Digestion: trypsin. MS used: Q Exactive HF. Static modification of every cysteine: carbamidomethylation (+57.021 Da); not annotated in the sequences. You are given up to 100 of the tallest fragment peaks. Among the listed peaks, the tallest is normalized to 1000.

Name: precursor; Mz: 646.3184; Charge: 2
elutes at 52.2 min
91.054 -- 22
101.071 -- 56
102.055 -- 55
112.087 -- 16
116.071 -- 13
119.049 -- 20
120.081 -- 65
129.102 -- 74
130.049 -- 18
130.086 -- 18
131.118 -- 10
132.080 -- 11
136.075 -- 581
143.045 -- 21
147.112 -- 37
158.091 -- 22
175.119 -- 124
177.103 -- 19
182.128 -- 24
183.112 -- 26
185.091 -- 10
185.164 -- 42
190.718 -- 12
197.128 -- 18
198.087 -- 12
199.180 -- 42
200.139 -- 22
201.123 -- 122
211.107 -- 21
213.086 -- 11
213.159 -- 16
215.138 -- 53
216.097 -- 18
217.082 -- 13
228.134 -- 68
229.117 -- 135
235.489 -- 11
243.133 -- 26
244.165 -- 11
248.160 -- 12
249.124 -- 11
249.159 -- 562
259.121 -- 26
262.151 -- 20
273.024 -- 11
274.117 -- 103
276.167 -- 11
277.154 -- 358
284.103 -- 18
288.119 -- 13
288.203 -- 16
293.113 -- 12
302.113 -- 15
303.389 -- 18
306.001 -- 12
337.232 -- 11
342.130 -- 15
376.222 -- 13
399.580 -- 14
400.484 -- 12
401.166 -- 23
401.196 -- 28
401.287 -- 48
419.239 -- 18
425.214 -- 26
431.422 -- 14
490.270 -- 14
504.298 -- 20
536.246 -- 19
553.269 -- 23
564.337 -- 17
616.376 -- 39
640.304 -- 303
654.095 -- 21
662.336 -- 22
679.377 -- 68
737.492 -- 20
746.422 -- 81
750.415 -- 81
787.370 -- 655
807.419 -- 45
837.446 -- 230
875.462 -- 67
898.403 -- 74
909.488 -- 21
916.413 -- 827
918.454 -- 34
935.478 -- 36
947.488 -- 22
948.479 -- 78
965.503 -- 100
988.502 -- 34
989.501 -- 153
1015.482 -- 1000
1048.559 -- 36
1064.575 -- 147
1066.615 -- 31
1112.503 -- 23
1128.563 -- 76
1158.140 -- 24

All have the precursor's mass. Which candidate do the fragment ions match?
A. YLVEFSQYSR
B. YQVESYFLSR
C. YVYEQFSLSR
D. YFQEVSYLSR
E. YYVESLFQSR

(A)
Matching b and y ions: 11 for A, 3 for B, 3 for C, 3 for D and 4 for E.

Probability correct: 99%
Fragment annotation: 175.119 -> y1, 262.151 -> y2, 425.214 -> y3, 553.269 -> y4, 640.304 -> y5, 787.370 -> y6, 916.413 -> y7, 1015.482 -> y8, 1128.563 -> y9, 277.154 -> b2, 376.222 -> b3, 158.091 -> y1-17, 536.246 -> y4-17, 898.403 -> y7-18, 249.159 -> a2, 185.164 -> internal-LV-28, 198.087 -> internal-SQ-18, 201.123 -> internal-VE-28, 211.107 -> internal-VE-18, 213.159 -> internal-LV, 216.097 -> internal-SQ, 229.117 -> internal-VE, 101.071 -> immonium Q, 102.055 -> immonium E, 112.087 -> immonium R-17, 120.081 -> immonium F, 136.075 -> immonium Y